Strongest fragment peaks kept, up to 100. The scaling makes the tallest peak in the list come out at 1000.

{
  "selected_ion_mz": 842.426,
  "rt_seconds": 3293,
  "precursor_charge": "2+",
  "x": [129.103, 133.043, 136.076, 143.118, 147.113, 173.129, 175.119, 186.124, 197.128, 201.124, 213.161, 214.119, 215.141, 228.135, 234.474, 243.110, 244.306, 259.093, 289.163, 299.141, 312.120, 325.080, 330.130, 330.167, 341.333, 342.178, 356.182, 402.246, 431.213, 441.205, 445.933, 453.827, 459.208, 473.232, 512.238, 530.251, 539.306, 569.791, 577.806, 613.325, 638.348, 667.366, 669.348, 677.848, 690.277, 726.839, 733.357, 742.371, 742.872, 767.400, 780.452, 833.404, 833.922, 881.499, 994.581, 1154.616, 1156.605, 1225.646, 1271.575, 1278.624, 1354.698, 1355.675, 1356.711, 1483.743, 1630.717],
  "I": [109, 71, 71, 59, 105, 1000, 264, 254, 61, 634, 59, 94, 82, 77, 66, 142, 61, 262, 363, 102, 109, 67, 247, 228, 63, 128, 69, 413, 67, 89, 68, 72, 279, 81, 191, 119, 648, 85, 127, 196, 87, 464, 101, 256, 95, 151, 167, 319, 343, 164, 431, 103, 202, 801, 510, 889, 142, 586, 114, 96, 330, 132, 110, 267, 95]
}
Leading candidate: SIEEAC[+57.0215]LTLQHLNR (almost certain, 99%)
Modifications: carbamidomethylation on C6; Elemental formula: C70H118N22O24S; Calculated monoisotopic mass: 1682.8410 Da; Share of listed intensity explained: 79%; Backbone bonds with an ion: 12 of 13; Measured neutral mass: 1682.837 Da; Order taken from the database: S1-I2
Annotated peaks: 133.04 -> imm. C(cam), 173.13 -> a2, 175.12 -> y1, 197.13 -> internal LT-H2O, 201.12 -> b2, 215.14 -> internal LT, 228.14 -> internal LN, 259.09 -> internal EE, 289.16 -> y2, 312.12 -> internal EEA-H2O, 330.13 -> internal EEA, 330.17 -> b3, 402.25 -> y3, 431.21 -> a4, 441.21 -> b4-H2O, 459.21 -> b4, 512.24 -> b5-H2O, 530.25 -> b5, 539.31 -> y4, 577.81 -> y9++, 613.33 -> y10++, 667.37 -> y5, 677.85 -> y11++, 690.28 -> b6, 733.36 -> y12-H2O++, 742.37 -> y12++, 742.87 -> y12++ iso1, 780.45 -> y6, 833.92 -> p-NH3++, 881.50 -> y7, 994.58 -> y8, 1154.62 -> y9, 1225.65 -> y10, 1354.70 -> y11, 1483.74 -> y12

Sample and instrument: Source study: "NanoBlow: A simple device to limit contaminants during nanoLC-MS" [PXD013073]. Sample source (organism): Mus musculus. Recorded for this sample: material: brain tryptic digest; dose: 100 ng peptide injected. The proteins underwent trypsin digestion. Recorded with HCD fragmentation (instrument: Q Exactive).